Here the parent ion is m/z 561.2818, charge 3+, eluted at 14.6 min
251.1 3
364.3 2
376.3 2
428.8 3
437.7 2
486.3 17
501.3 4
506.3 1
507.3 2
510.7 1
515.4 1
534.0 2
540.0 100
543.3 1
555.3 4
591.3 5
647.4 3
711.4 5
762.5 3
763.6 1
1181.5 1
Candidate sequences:
1. [TMT6plex]-RDPEEDGM[Oxidation]MK[TMT6plex] (75%)
2. [TMT6plex]-RDPEEDGMM[Oxidation]K[TMT6plex] (20%)
Localization is not certain.
Protein match: Cohesin subunit SA-2 (STAG2, Q8N3U4)
Assigned peaks (first sequence): 376.3 y1 | 507.3 y2 | 711.4 y4 | 1181.5 y8 | 591.3 y8++ | 501.3 b2 | 251.1 b2++ | 428.8 b5++ | 486.3 b6++ | 555.3 parent-H2O+++

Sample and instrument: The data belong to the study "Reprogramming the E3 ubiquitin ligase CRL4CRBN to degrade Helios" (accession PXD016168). Origin (species): Homo sapiens. enzyme=trypsin. Mass spectrometer Orbitrap Fusion Lumos, fragmentation CID. Fragments were measured at unit resolution, so match them within 0.5 m/z.